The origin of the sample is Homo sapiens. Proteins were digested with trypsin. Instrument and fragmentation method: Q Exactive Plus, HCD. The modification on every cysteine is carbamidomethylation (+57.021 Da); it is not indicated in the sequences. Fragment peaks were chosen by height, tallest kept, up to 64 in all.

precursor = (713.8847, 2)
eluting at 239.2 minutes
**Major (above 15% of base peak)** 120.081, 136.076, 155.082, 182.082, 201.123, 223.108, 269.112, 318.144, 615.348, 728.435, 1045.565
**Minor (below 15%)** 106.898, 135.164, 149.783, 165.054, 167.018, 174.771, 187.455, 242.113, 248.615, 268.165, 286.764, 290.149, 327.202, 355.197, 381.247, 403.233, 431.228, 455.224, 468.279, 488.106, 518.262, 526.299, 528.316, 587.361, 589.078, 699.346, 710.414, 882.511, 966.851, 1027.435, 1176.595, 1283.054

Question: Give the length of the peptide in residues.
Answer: 13 amino acid residues.

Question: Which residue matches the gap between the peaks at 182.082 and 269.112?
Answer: The peaks are 87.030 apart, matching serine (S) with residue mass 87.032.

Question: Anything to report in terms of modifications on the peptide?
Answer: None.

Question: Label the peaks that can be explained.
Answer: 136.08 is imm(Y) | 269.11 is y2 | 182.08 is y1 | 318.14 is PGY internal | 120.08 is imm(F) | 728.44 is b7 | 615.35 is b6 | 155.08 is PG internal | 201.12 is LS internal | 1045.57 is b10 | 882.51 is b9 | 355.20 is b4 | 468.28 is b5 | 327.20 is a4 | 242.11 is b3 | 431.23 is IPGY internal | 381.25 is PGII internal | 528.32 is PGIIF internal | 699.35 is y6 | 518.26 is PGYLS internal | 710.41 is b7-H2O | 268.17 is PGI internal

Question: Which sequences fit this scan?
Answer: {"SPGIIFIPGYLSY": 0.99}

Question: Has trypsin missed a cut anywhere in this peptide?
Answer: No missed cleavages.

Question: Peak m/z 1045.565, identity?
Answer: At m/z 1045.565 the ion is b10, which denotes the first 10 residues (SPGIIFIPGY), charge 1+.

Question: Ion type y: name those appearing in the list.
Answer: y1, y2 and y6.

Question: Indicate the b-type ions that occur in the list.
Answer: b3, b4, b5, b6, b7, b9 and b10.